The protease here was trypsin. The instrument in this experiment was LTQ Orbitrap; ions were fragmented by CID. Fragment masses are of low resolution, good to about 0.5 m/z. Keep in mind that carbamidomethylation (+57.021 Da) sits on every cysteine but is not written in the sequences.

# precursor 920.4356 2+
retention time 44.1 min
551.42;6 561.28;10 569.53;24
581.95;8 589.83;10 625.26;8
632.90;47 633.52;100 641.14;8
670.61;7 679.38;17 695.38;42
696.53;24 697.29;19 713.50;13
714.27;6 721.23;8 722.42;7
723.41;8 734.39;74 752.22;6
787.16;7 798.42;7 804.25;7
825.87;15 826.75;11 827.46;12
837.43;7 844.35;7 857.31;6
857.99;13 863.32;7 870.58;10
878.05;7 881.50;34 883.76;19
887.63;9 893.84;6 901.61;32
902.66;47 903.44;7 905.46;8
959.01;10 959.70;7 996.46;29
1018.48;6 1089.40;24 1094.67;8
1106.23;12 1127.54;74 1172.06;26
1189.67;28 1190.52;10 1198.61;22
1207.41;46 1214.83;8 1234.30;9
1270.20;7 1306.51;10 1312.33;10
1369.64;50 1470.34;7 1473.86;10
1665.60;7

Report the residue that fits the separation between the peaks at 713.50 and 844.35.
Gap: 130.85 | Match: methionine (M) | Residue mass: 131.04

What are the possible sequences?
EDLLGNAMDFTPTM[Oxidation]LR, probability 99%

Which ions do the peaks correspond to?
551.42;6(?) 561.28;10(?) 569.53;24(?)
581.95;8(?) 589.83;10(?) 625.26;8(b6-NH3)
632.90;47(?) 633.52;100(y5) 641.14;8(?)
670.61;7(?) 679.38;17(?) 695.38;42(b7-H2O)
696.53;24(b7-H2O isotope) 697.29;19(?) 713.50;13(b7)
714.27;6(?) 721.23;8(?) 722.42;7(?)
723.41;8(?) 734.39;74(y6) 752.22;6(?)
787.16;7(?) 798.42;7(y14²⁺) 804.25;7(?)
825.87;15(?) 826.75;11(?) 827.46;12(b8-NH3)
837.43;7(?) 844.35;7(b8) 857.31;6(?)
857.99;13(?) 863.32;7(?) 870.58;10(?)
878.05;7(?) 881.50;34(y7) 883.76;19(?)
887.63;9(?) 893.84;6(?) 901.61;32(?)
902.66;47(?) 903.44;7(?) 905.46;8(?)
959.01;10(?) 959.70;7(?) 996.46;29(y8)
1018.48;6(?) 1089.40;24(b10-NH3) 1094.67;8(?)
1106.23;12(?) 1127.54;74(y9) 1172.06;26(?)
1189.67;28(?) 1190.52;10(?) 1198.61;22(y10)
1207.41;46(b11) 1214.83;8(?) 1234.30;9(?)
1270.20;7(?) 1306.51;10(?) 1312.33;10(?)
1369.64;50(y12) 1470.34;7(?) 1473.86;10(?)
1665.60;7(?)

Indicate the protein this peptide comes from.
Phosphoserine aminotransferase (serC, A0A136WHW9, Anaerotignum neopropionicum), residues 211 to 226.

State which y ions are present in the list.
y5, y6, y7, y8, y9, y10, y12 and y14.

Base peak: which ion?
m/z 633.52 is assigned as y5, that is, the last 5 residues (PTMLR), charge 1+.

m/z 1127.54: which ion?
m/z: 1127.54 | Ion: y9 | Description: the last 9 residues (MDFTPTMLR), charge 1+